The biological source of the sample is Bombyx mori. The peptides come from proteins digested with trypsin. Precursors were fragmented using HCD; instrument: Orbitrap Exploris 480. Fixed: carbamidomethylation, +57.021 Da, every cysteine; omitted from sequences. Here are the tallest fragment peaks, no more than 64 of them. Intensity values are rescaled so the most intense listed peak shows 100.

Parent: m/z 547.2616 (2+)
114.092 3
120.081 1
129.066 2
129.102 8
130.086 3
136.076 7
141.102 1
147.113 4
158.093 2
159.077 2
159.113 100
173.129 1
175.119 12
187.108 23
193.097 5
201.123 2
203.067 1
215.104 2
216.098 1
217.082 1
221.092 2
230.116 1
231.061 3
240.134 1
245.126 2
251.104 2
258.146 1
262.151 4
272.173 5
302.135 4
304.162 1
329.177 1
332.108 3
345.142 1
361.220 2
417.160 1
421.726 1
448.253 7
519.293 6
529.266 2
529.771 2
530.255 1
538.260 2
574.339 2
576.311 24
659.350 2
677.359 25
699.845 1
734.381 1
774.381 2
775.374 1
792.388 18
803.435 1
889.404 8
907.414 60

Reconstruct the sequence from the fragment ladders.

Precursor record: m/z 547.2616 | charge 2+ | neutral mass 1092.509 Da.

Start at 19.018 (water plus a proton) and follow the y series from the C-terminus:
y1 175.119: +156.101 = R
y2 262.151: +87.032 = S
y3 361.220: +99.069 = V
y4 448.253: +87.033 = S
y5 519.293: +71.040 = A
y6 576.311: +57.018 = G
y7 677.359: +101.048 = T
y8 792.388: +115.029 = D
y9 907.414: +115.026 = D
Delta mass, final y ion to intact peptide (MH+): 186.10 = a mass that would fit S + V

Stepping through the b ions from the N-terminus, beginning from a proton (1.007):
b2 187.108: +186.101 = a mass that would fit S + V
b3 302.135: +115.027 = D
b4 417.160: +115.025 = D

From these steps alone: {186.101}DDTGASVSR.

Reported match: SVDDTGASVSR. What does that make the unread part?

186.101: SV, 186.100 by calculation
The whole peptide comes to 1092.505 Da, against 1092.509 measured.

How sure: 99%
Assignments: internal-GA at 129.07, y1-NH3 at 158.09, internal-TG at 159.08, a2 at 159.11, y1 at 175.12, b2 at 187.11, internal-DD-CO at 203.07, internal-VD at 215.10, internal-GAS at 216.10, internal-DT at 217.08, internal-TGA at 230.12, internal-DD at 231.06, internal-ASV-H2O at 240.13, y2-NH3 at 245.13, internal-ASV at 258.15, y2 at 262.15, b3 at 302.14, internal-DDT at 332.11, internal-DTGA at 345.14, y3 at 361.22, b4 at 417.16, y4 at 448.25, y5 at 519.29, precursor-H2O^2 at 538.26, y6 at 576.31, y7-H2O at 659.35, y7 at 677.36, y8-H2O at 774.38, y8 at 792.39, y9-H2O at 889.40, y9 at 907.41